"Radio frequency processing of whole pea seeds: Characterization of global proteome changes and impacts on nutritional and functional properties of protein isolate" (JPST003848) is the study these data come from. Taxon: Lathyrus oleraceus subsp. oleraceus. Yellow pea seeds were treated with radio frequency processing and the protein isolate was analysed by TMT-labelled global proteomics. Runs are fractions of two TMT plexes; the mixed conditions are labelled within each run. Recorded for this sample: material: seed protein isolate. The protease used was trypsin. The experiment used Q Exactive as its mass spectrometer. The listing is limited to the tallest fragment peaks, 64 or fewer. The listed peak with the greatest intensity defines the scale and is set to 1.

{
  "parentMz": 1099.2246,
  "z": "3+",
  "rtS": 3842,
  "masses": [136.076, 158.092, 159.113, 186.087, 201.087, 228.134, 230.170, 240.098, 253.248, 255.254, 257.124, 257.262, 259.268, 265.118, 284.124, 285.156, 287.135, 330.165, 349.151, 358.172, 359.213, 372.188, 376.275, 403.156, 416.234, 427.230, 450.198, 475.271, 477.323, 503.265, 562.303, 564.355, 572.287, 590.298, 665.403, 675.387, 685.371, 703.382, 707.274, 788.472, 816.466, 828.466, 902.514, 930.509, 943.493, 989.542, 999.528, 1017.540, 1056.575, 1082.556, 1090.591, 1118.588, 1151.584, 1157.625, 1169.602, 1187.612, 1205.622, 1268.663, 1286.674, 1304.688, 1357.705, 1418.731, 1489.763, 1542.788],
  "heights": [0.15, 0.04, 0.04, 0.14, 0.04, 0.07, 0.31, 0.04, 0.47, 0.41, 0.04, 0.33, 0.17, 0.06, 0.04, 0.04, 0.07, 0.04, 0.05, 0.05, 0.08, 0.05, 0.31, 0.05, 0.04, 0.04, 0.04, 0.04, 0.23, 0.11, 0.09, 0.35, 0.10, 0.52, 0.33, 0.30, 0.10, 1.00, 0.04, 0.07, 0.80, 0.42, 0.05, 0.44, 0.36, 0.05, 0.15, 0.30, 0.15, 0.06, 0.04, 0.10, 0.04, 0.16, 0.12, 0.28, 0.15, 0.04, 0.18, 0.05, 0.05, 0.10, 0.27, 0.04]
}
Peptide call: (tmt)-EGSSIINSTSVNAYTGQAETLDYTSTK(tmt)
Reliability: 99%
Runners-up: none
PTMs: a TMT 6/10/11-plex tag on the N-terminus and a TMT 6/10/11-plex tag on K27 | Formula: C135[13C]8H229N33[15N]2O53 | Intensity explained: 83% | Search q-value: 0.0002 | Source protein: NADPH-dependent aldehyde reductase 1 (KIW84_040221, A0A9D4X4R2) | Measured neutral mass: 3294.652 Da | Order not shown by the fragments: Y14-T15, G16-Q17
Peak labels: immonium Y at 136.076, int NA-CO at 158.092, int NA at 186.087, int AE at 201.087, int IN at 228.134, tag ion at 230.170, int GQA at 257.124, int YT at 265.118, int VNA at 285.156, int TGQ at 287.135, int TLD at 330.165, int NAY at 349.151, int TGQA at 358.172, b1 at 359.213, int SVNA at 372.188, y1 at 376.275, b2 at 416.234, int NAYT at 450.198, a3 at 475.271, y2 at 477.323, b3 at 503.265, a4 at 562.303, y3 at 564.355, b4-H2O at 572.287, b4 at 590.298, y4 at 665.403, a5 at 675.387, b5-H2O at 685.371, b5 at 703.382, a6 at 788.472, b6 at 816.466, y5 at 828.466, a7 at 902.514, b7 at 930.509, y6 at 943.493, a8 at 989.542, b8-H2O at 999.528, b8 at 1017.540, y7 at 1056.575, a9 at 1090.591, b9 at 1118.588, y8 at 1157.625, b10-H2O at 1187.612, b10 at 1205.622, y9-H2O at 1268.663, y9 at 1286.674, b11 at 1304.688, y10 at 1357.705, b12 at 1418.731, b13 at 1489.763, y12 at 1542.788